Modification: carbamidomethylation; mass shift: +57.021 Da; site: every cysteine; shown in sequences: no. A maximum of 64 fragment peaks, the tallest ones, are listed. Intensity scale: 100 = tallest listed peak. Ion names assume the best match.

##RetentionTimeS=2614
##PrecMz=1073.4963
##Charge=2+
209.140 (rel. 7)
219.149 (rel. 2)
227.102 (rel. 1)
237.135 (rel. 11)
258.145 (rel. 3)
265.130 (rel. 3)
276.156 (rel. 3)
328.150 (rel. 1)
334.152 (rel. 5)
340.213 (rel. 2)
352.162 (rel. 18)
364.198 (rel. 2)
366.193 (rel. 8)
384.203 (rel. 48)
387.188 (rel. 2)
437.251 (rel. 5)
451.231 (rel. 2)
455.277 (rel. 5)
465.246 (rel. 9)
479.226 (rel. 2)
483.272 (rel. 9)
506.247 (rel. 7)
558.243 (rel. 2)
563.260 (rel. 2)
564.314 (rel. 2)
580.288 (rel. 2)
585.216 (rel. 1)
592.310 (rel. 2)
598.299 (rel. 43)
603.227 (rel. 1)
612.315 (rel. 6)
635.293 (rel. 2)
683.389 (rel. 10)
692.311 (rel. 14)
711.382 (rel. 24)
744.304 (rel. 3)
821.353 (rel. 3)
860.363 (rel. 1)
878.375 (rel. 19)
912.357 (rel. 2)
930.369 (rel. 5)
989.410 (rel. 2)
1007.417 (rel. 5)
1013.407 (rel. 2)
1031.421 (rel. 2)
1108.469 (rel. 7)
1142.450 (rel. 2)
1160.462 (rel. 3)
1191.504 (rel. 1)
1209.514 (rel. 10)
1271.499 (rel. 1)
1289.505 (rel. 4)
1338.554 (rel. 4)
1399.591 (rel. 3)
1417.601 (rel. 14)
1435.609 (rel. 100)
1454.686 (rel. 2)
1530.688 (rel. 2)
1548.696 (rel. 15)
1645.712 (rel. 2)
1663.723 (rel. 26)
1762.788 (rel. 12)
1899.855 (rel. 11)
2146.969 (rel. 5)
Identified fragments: 276.16: y2 +EK | 506.25: y4 +TE | 635.29: y5 +E | 692.31: y6 +G | 821.35: y7 +E | 878.38: y8 +G | 1007.42: y9 +E | 1108.47: y10 +T | 1209.51: y11 +T | 1338.55: y12 +E | 1435.61: y13 +P | 1548.70: y14 +I | 1663.72: y15 +D | 1762.79: y16 +V | 1899.86: y17 +H | 384.20: b3 +FVH | 483.27: b4 +V | 598.30: b5 +D | 711.38: b6 +I | 1454.69: b13 | 258.15: y2-18 | 387.19: y3-18 | 860.36: y8-18 | 989.41: y9-18 | 1191.50: y11-18 | 1417.60: y13-18 | 1530.69: y14-18 | 1645.71: y15-18 | 366.19: b3-18 | 580.29: b5-18 | 219.15: a2 | 455.28: a4 | 683.39: a6 | 209.14: int VH-28 | 227.10: int PE | 237.14: int VH | 328.15: int PET | 352.16: int HVD | 451.23: int VHVD | 465.25: int HVDI | 558.24: int PETTE
ID: FVHVDIPETTEGEGETEEK
How sure: high
Precursor neutral mass: 2144.978 Da

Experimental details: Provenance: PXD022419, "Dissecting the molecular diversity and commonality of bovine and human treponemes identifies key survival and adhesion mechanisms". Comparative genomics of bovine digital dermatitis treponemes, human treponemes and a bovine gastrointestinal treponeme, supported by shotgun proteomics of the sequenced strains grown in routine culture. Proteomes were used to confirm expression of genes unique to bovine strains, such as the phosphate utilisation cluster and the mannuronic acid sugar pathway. Experimental condition: organism: Treponema phagedenis; material: cell pellet. Digestion was done with trypsin. Source instrument: Q Exactive.